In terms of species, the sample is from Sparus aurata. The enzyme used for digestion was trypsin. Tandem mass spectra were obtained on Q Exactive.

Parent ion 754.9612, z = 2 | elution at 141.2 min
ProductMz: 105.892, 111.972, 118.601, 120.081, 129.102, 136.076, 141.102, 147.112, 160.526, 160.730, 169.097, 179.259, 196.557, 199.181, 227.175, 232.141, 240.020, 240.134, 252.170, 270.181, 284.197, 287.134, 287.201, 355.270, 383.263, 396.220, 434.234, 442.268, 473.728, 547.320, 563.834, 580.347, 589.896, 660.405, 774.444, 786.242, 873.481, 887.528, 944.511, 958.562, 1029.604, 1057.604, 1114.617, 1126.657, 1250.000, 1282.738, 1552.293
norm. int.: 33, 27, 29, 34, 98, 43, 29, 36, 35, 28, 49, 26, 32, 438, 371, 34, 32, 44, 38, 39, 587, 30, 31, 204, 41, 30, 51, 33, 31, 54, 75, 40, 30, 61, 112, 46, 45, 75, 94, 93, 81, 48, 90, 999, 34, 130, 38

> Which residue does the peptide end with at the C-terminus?
R (arginine).

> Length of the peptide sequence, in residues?
The peptide is 15 residues long.

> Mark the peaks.
- 141.10: int(PA-28)
- 169.10: int(PA)
- 199.18: a(2)
- 227.18: b(2)
- 232.14: y(2)
- 240.13: int(PAA)
- 270.18: int(IGV)
- 284.20: b(3)
- 355.27: a(4)
- 383.26: b(4)
- 434.23: y(4)
- 442.27: int(NLIT)
- 547.32: y(5)
- 563.83: y(11)(2+)
- 580.35: int(PAALNL)
- 660.41: y(6)
- 774.44: y(7)
- 887.53: y(8)
- 958.56: y(9)
- 1029.60: y(10)
- 1126.66: y(11)
- 1282.74: y(13)

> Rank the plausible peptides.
{"LIGVPAALNLITTGR": "near certain, 99%"}
Probably co-isolated: LGLLGLANTLAIEGR (2+), giving y(8) 873.48, y(9) 944.51, y(10) 1057.60, y(11) 1114.62